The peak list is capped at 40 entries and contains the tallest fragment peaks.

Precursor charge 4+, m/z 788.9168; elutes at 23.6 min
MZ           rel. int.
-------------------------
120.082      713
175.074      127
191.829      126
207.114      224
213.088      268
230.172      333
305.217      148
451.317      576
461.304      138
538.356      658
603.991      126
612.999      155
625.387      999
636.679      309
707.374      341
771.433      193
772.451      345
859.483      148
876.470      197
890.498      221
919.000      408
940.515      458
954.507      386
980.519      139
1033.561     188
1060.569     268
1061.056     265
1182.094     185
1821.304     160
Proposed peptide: (+304.21)-K(+304.21)AEGEREGEGGAGAPDSSSFSSK(+304.21) (90%)
PTMs: a TMTpro tag on the N-terminus, a TMTpro tag on K1 and a TMTpro tag on K23 | Elemental formula: C114[13C]21H217N31[15N]6O48 | Precursor mass error: +5.6 ppm | Bond coverage: 9 of 22 | Protein's organism: Mus musculus
What each peak is: 625.387 [y3], 120.082 [F immonium], 538.356 [y2], 451.317 [y1], 919.000 [b13(2+)], 954.507 [b14(2+)], 772.451 [y4], 707.374 [b16(3+)], 636.679 [b14(3+)], 1060.569 [b16(2+)], 213.088 [internal-PD], 890.498 [b12(2+)], 1033.561 [y7], 1182.094 [b19-H2O(2+)], 612.999 [b13(3+)], 305.217 [cleaved tag], 859.483 [y5], 175.074 [internal-SS]

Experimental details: Organism of origin: Mus musculus. Sample details: material: medial prefrontal cortex. The peptides come from proteins digested with trypsin. Instrument used: Orbitrap Fusion Lumos.